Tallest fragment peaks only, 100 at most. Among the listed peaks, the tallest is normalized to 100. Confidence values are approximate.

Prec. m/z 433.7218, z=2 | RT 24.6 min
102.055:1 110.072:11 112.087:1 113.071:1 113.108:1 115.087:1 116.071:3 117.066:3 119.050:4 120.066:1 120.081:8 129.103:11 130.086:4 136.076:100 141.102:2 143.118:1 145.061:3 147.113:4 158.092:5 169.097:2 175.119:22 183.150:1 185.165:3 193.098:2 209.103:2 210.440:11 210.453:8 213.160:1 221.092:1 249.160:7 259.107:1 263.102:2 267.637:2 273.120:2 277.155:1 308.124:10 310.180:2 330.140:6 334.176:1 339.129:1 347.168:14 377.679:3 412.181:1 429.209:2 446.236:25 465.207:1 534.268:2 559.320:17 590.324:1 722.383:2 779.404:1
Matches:
1. SGYLVGDR [99%]
Modifications: none
Elemental formula: C37H59N11O13
Precursor error: -0.4 ppm
Observed mass: 865.429 Da
What each peak is: 112.087 is imm. R-NH3; 117.066 is a2; 136.076 is imm. Y; 145.061 is b2; 158.092 is y1-NH3; 175.119 is y1; 185.165 is int(LV-CO); 193.098 is int(GY-CO); 213.160 is int(LV); 221.092 is int(GY); 249.160 is int(YL-CO); 273.120 is y2-NH3; 277.155 is int(YL); 308.124 is b3; 330.140 is y3-NH3; 334.176 is int(GYL); 347.168 is y3; 429.209 is y4-NH3; 446.236 is y4; 559.320 is y5; 722.383 is y6; 779.404 is y7

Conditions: Origin (species): Macrostomum lignano. Conditions of this sample: strain: DV1. The digesting enzyme was trypsin. The peptide ions were fragmented by HCD; the mass spectrometer was Q Exactive.